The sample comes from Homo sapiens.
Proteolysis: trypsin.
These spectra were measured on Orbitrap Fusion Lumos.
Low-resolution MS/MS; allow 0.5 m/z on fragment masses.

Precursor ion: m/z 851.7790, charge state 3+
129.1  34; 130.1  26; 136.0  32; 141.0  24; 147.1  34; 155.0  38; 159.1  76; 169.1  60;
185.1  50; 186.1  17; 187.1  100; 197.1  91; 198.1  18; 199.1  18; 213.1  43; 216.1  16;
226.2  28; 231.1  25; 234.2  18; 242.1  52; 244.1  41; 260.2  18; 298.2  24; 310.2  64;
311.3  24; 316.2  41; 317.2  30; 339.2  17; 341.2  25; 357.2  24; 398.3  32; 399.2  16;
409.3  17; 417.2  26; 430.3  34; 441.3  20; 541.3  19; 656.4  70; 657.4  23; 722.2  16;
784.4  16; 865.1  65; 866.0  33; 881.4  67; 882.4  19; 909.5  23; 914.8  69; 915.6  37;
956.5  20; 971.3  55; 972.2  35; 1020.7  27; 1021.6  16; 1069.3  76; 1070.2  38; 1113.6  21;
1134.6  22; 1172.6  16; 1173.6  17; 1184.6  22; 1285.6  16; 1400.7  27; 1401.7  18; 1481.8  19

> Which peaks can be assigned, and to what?
147.1 y(1) +K | 260.2 y(2) +L | 317.2 y(3) +G | 430.3 y(4) +L | 216.1 y(4)^2+ | 656.4 y(6) +PE | 1113.6 y(10) | 1400.7 y(13) +CAL | 865.1 y(17)^2+ | 914.8 y(18)^2+ +V | 971.3 y(19)^2+ +I | 1020.7 y(20)^2+ +V | 1069.3 y(21)^2+ +P | 1184.6 y(23)^2+ +ET | 187.1 b(2) +GE | 316.2 b(3) +E | 417.2 b(4) +T | 129.1 y(1)-H2O | 242.1 y(2)-H2O | 541.3 y(5)-H2O | 909.5 y(8)-H2O | 169.1 b(2)-H2O | 159.1 a(2) | 657.4 y(6) 13C | 1401.7 y(13) 13C

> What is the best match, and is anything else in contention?
GEETPVIVGSALCALEGRDPELGLK (confidence 99%)

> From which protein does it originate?
Elongation factor Tu, mitochondrial (TUFM, P49411), residues 213 to 237.

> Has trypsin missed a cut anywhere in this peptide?
The missed-cleavage count is 1, with no cut after R18.

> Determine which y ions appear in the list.
y1, y2, y3, y4, y6, y10, y13, y17, y18, y19, y20, y21 and y23.

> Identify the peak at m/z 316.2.
The peak at m/z 316.2 belongs to b(3), i.e. the first 3 residues (GEE), charge 1+.